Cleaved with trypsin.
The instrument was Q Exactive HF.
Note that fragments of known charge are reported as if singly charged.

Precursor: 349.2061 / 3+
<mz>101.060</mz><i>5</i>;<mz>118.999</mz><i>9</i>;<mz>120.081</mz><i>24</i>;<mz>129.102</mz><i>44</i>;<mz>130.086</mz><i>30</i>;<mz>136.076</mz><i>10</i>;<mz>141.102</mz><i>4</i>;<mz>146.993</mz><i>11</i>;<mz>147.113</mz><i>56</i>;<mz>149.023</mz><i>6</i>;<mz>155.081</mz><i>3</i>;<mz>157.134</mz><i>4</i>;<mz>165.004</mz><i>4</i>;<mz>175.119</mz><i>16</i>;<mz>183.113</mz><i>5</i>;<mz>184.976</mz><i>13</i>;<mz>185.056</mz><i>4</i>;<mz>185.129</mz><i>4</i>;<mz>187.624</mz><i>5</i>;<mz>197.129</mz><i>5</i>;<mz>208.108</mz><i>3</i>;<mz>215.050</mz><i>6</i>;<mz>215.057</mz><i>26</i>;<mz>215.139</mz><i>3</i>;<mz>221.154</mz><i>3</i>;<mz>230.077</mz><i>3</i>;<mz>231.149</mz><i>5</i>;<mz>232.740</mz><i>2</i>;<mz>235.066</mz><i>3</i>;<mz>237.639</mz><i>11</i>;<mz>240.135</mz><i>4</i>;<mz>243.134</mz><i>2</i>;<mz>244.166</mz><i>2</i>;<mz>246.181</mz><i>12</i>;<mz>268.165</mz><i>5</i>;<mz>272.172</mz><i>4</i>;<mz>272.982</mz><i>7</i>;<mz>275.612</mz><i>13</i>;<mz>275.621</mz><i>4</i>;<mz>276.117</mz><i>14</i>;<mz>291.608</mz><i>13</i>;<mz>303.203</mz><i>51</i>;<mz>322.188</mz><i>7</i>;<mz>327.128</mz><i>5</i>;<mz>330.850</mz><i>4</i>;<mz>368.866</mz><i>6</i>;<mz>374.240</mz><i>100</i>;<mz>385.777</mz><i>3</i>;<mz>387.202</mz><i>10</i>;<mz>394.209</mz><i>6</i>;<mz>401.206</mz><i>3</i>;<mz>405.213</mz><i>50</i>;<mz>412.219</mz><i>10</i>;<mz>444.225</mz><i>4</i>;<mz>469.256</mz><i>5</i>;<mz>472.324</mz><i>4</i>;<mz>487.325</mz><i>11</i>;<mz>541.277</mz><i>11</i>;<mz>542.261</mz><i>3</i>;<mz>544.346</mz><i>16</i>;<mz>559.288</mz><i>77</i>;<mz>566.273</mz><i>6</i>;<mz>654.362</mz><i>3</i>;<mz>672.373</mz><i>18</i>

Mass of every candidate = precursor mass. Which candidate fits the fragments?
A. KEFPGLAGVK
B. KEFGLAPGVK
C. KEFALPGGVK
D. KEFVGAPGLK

Answer: A, KEFPGLAGVK.

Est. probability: 99%
Annotated peaks: 120.081 immonium F | 129.102 y1-H2O | 130.086 y1-NH3 | 147.113 y1 | 155.081 internal-PG | 157.134 internal-LA-CO | 185.129 internal-LA | 187.624 y4 2+ | 240.135 b2-H2O | 244.166 y5 2+ | 246.181 y2 | 268.165 internal-PGL | 303.203 y3 | 374.240 y4 | 387.202 b3-H2O | 405.213 b3 | 487.325 y5 | 541.277 b5-H2O | 542.261 b5-NH3 | 544.346 y6 | 559.288 b5 | 654.362 b6-H2O | 672.373 b6